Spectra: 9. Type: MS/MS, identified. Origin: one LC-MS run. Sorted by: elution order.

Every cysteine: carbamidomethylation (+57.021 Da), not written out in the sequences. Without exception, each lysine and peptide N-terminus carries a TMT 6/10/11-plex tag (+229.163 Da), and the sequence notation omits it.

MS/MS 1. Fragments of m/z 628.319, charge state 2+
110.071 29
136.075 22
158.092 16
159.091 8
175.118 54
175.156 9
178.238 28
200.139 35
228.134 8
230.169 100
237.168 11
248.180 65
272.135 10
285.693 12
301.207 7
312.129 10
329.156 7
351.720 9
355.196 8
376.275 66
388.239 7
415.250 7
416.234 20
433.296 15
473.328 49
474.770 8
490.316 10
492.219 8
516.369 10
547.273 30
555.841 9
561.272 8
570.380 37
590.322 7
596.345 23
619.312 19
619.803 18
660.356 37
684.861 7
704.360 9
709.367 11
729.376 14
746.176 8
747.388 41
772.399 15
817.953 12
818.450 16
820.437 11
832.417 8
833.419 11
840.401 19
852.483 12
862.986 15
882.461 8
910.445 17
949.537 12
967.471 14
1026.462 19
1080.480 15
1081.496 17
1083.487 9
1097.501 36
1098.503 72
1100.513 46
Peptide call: GEMLSYGNR (almost certain, 99%)
Peak identities: 175.12 y1, 840.40 y7, 416.23 b2, 547.27 b3, 660.36 b4, 747.39 b5, 910.45 b6, 967.47 b7, 158.09 y1-NH3, 272.14 y2-NH3, 329.16 y3-NH3, 492.22 y4-NH3, 729.38 b5-H2O, 388.24 a2, 882.46 a6, 619.31 parent-H2O(2+), 619.80 parent-NH3(2+), 136.08 imm. Y, 230.17 tag ion

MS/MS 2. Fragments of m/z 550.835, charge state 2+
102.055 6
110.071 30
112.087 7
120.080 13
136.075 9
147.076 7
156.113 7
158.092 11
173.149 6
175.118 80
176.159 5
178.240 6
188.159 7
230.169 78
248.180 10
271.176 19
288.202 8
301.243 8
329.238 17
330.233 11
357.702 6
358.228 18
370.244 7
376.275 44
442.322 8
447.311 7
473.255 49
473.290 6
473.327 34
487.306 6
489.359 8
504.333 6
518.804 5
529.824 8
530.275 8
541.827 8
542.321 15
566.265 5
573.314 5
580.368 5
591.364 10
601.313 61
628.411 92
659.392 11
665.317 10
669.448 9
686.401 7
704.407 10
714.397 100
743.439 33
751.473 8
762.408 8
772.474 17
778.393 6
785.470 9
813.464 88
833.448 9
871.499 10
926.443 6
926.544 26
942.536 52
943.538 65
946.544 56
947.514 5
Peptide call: QDGALVLR (almost certain, 99%)
Peak identities: 175.12 y1, 288.20 y2, 628.41 y6, 743.44 y7, 358.23 b1, 473.26 b2, 530.28 b3, 601.31 b4, 714.40 b5, 813.46 b6, 926.54 b7, 158.09 y1-NH3, 271.18 y2-NH3, 370.24 y3-NH3, 330.23 a1, 573.31 a4, 686.40 a5, 785.47 a6, 541.83 parent-H2O(2+), 542.32 parent-NH3(2+), 112.09 imm. R-NH3, 230.17 tag ion

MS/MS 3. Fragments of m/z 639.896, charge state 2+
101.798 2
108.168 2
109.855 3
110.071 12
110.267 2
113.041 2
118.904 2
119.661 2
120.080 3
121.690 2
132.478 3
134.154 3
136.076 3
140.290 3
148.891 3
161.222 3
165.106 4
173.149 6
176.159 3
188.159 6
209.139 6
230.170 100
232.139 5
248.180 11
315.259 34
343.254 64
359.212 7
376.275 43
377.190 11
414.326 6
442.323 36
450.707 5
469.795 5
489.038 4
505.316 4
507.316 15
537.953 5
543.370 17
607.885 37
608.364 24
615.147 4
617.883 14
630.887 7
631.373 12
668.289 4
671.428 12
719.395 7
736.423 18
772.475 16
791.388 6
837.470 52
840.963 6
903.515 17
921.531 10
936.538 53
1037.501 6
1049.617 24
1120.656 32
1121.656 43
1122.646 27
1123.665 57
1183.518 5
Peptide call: LLSQTMK (almost certain, 98%)
Peak identities: 376.28 y1, 507.32 y2, 608.36 y3, 736.42 y4, 936.54 y6, 343.25 b1, 543.37 b3, 671.43 b4, 772.48 b5, 903.52 b6, 719.40 y4-NH3, 315.26 a1, 630.89 parent-H2O(2+), 230.17 tag ion

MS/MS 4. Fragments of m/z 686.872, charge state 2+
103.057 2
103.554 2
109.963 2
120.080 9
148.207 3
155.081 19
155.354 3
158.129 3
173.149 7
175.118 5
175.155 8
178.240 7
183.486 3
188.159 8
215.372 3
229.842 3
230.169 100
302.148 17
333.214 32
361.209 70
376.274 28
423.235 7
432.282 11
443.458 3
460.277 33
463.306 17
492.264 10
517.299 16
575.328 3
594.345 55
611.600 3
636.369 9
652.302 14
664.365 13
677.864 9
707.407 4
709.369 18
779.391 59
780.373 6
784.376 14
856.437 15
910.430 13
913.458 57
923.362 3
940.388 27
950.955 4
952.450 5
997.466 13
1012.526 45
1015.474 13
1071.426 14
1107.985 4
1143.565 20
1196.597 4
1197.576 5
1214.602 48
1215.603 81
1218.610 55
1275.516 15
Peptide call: MVGFDMSK (almost certain, 99%)
Peak identities: 376.27 y1, 463.31 y2, 594.35 y3, 709.37 y4, 856.44 y5, 913.46 y6, 1012.53 y7, 361.21 b1, 460.28 b2, 517.30 b3, 664.37 b4, 779.39 b5, 910.43 b6, 997.47 b7, 333.21 a1, 432.28 a2, 636.37 a4, 677.86 parent-H2O(2+), 120.08 imm. F, 230.17 tag ion

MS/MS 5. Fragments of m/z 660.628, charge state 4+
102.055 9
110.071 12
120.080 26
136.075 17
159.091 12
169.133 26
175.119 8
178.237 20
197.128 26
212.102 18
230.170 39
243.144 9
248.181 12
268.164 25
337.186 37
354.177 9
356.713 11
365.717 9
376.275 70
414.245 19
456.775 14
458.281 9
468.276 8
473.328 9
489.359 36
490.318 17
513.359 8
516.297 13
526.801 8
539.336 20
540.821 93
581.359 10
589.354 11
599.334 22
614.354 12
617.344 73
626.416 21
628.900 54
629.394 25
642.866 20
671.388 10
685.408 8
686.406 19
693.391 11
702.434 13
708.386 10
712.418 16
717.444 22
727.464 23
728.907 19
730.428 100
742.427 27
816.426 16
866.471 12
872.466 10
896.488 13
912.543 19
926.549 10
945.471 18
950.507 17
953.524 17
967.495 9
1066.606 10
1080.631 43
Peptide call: AAGSTIPVASVATGFPAGQTHLK (almost certain, 99%)
Peak identities: 376.28 y1, 489.36 y2, 626.42 y3, 727.46 y4, 912.54 y6, 456.78 y6(2+), 1080.63 y8, 540.82 y8(2+), 614.35 y9(2+), 642.87 y10(2+), 693.39 y11(2+), 728.91 y12(2+), 516.30 b4, 617.34 b5, 730.43 b6, 926.55 b8, 599.33 b5-H2O, 712.42 b6-H2O, 1066.61 b10-H2O, 702.43 a6, 169.13 int. PV-CO, 197.13 int. PV, 268.16 int. PVA, 354.18 int. PAGQ, 110.07 imm. H, 120.08 imm. F, 230.17 tag ion

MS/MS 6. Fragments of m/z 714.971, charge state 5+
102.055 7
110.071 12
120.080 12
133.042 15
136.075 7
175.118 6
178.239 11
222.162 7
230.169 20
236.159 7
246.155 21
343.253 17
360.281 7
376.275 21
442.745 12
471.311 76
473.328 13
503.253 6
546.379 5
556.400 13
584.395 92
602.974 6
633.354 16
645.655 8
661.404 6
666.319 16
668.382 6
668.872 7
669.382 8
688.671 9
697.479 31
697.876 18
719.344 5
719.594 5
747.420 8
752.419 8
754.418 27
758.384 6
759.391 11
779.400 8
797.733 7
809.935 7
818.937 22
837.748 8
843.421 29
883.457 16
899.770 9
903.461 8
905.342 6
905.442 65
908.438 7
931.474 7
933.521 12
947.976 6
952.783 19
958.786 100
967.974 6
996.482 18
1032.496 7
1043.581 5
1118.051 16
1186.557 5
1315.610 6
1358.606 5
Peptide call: LQLLCGEHRPENEEELEKELYQEAR (almost certain, 99%)
Peak identities: 175.12 y1, 246.16 y2, 503.25 y4, 666.32 y5, 779.40 y6, 908.44 y7, 633.35 y8(2+), 697.88 y9(2+), 754.42 y10(2+), 818.94 y11(2+), 883.46 y12(2+), 947.98 y13(2+), 1118.05 y16(2+), 797.73 y17(3+), 843.42 y18(3+), 905.44 y20(3+), 958.79 y21(3+), 996.48 y22(3+), 343.25 b1, 471.31 b2, 584.40 b3, 697.48 b4, 1043.58 b7, 668.87 b9(2+), 903.46 b13(2+), 967.97 b14(2+), 645.66 b14(3+), 1032.50 b15(2+), 688.67 b15(3+), 931.47 b19(3+), 809.94 y11-H2O(2+), 556.40 a3, 102.06 imm. E, 110.07 imm. H, 133.04 imm. C(cam), 136.08 imm. Y, 230.17 tag ion

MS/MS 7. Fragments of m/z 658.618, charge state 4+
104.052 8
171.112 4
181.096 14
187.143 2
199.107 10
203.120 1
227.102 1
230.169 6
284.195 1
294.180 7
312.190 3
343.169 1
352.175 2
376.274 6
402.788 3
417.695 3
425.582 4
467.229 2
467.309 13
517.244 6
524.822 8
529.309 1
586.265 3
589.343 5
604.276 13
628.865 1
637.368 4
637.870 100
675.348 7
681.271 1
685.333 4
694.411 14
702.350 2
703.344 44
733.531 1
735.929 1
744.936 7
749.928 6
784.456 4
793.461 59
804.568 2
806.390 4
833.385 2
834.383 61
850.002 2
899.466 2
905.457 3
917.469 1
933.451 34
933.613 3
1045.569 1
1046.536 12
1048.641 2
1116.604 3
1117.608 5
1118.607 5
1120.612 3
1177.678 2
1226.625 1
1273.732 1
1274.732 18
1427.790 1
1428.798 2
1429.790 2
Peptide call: DGDSVMVLPTIPEDEAKK (almost certain, 99%)
Peak identities: 376.27 y1, 733.53 y2, 804.57 y3, 402.79 y3(2+), 933.61 y4, 467.31 y4(2+), 1048.64 y5, 524.82 y5(2+), 1177.68 y6, 589.34 y6(2+), 1274.73 y7, 637.87 y7(2+), 425.58 y7(3+), 694.41 y8(2+), 744.94 y9(2+), 793.46 y10(2+), 529.31 y10(3+), 850.00 y11(2+), 517.24 b3, 604.28 b4, 703.34 b5, 834.38 b6, 933.45 b7, 1046.54 b8, 628.87 y7-H2O(2+), 735.93 y9-H2O(2+), 784.46 y10-H2O(2+), 586.27 b4-H2O, 685.33 b5-H2O, 1226.63 b10-H2O, 675.35 a5, 806.39 a6, 905.46 a7, 171.11 int. PT-CO, 181.10 int. PT-H2O, 199.11 int. PT, 227.10 int. PE, 294.18 int. LPT-H2O, 312.19 int. LPT, 899.47 int. PEDEAK, 104.05 imm. M, 230.17 tag ion

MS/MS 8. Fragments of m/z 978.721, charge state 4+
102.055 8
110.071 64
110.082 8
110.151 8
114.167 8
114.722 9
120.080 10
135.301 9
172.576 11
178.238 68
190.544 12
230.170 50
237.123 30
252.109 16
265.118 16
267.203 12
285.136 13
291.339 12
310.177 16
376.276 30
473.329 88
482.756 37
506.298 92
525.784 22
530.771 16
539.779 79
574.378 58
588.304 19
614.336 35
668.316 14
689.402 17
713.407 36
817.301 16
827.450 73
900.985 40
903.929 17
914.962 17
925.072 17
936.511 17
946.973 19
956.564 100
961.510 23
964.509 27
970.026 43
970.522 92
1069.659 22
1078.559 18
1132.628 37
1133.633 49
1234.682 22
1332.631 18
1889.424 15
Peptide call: SPAEVNHNPCLENNGGCTHFCFALPGLDTPK (highly likely, 90%)
Peak identities: 376.28 y1, 473.33 y2, 574.38 y3, 689.40 y4, 956.56 y7, 1069.66 y8, 614.34 b4, 713.41 b5, 827.45 b6, 964.51 b7, 482.76 b7(2+), 1078.56 b8, 539.78 b8(2+), 588.30 b9(2+), 668.32 b10(2+), 530.77 b8-H2O(2+), 936.51 a7, 252.11 int. NH, 285.14 int. HF, 102.06 imm. E, 110.07 imm. H, 120.08 imm. F, 230.17 tag ion

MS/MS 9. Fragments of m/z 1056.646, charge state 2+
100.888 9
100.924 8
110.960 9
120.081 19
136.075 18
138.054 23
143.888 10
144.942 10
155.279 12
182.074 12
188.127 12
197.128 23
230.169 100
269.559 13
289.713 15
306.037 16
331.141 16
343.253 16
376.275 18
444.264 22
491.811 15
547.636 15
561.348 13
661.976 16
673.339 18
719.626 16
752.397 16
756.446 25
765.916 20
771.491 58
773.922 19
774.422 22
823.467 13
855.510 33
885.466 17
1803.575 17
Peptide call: IAEVGGVPYLLPLANK (highly likely, 90%)
Peak identities: 376.28 y1, 771.49 y5, 343.25 b1, 756.45 b6, 855.51 b7, 136.08 imm. Y, 230.17 tag ion

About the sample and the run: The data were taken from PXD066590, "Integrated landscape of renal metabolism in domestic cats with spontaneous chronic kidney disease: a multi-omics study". The sample comes from Felis catus. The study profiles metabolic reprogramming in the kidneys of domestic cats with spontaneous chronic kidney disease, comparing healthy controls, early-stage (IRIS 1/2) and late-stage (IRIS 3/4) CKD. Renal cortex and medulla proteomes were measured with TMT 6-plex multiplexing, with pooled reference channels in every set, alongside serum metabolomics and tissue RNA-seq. Sample conditions: material: kidney cortex. Peptides were generated by digestion with trypsin. The mass spectrometer used for acquisition was Orbitrap Fusion Lumos.